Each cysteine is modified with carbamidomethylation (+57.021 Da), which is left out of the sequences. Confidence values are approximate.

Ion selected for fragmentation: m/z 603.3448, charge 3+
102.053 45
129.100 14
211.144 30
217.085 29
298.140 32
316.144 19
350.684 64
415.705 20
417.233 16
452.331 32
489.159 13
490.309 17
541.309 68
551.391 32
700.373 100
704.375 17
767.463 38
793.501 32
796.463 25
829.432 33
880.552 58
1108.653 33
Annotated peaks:
- y6, 700.37
- y6++, 350.68
- y14++, 796.46
- b2 +DT, 217.09
- b3 +V, 316.14
- b7, 767.46
- b8 +L, 880.55
- b9++ +V, 490.31
- b10 +E, 1108.65
- b3-H2O, 298.14
- PL internal, 211.14
- imm. E, 102.05
Top candidate: DTVIKPLLVEPEGIER (confidence 0.90)
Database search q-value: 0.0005 | Measured neutral mass: 1807.013 Da

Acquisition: Proteolytic enzyme: trypsin. For these spectra the fragmentation method was HCD.